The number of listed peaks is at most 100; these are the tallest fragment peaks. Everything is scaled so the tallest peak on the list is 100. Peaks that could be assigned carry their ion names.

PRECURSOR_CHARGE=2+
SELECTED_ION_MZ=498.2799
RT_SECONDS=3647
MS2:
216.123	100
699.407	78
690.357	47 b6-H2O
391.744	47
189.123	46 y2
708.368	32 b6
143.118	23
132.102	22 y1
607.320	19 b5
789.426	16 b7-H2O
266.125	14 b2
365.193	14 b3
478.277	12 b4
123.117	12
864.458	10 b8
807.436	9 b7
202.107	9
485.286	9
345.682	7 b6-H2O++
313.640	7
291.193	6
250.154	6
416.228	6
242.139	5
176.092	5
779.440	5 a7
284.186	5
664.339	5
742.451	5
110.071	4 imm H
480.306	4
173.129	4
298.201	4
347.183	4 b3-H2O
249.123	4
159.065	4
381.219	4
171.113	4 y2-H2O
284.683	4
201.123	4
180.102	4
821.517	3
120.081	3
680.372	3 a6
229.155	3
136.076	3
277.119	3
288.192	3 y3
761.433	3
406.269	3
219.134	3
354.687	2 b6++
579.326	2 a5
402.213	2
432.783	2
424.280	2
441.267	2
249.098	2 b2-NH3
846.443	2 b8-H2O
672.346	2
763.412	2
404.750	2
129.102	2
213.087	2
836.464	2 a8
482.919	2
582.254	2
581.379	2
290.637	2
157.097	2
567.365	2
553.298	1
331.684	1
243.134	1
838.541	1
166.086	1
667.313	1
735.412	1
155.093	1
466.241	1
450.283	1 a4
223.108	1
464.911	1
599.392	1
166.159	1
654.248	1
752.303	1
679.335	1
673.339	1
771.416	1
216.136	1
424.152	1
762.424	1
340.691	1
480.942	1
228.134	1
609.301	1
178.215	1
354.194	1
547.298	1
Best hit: HQVLETVGL
Est. probability: 99%
Modifications: none; Theoretical neutral mass: 994.5447 Da; Error: +0.5 ppm; Explained intensity: 39%; Bonds covered: 7 of 8; Protein match: Ankyrin-3 (ANK3, Q12955); Species: Homo sapiens; Residues whose order the peaks leave open: H1-Q2

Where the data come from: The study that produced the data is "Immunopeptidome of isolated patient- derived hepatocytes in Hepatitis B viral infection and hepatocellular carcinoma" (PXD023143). The sample was obtained from Homo sapiens. Sample details: extract: HLA-I bound peptides (immunoprecipitation). The peptides were not produced by a protease digestion step. Instrument: Orbitrap Fusion Lumos (fragmentation by HCD).